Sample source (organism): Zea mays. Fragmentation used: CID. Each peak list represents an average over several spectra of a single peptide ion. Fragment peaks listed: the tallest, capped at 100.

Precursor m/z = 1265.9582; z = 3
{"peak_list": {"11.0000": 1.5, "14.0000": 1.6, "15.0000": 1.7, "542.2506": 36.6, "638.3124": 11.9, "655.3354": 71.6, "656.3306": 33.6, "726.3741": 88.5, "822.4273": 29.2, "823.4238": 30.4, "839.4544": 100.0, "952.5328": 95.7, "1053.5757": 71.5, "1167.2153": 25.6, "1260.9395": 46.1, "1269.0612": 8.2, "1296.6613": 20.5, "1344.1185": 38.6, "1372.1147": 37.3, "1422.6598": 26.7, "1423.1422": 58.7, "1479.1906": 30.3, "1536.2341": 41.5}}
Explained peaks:
* 1372.1147 = y25++
* 1422.6598 = y26++
* 1479.1906 = y27++
* 542.2506 = b5+
* 655.3354 = b6+
* 726.3741 = b7+
* 839.4544 = b8+
* 952.5328 = b9+
* 1053.5757 = b10+
* 1296.6613 = b13+
* 638.3124 = b6-NH3+
* 822.4273 = b8-NH3+
* 656.3306 = b6+ isotope
* 823.4238 = b8-NH3+ isotope
* 1423.1422 = y26++ isotope
Sequence: ANLQDLAILTGGEVITEELGMNLENVEPHMLGSC[+57.0215]K
How sure: 60%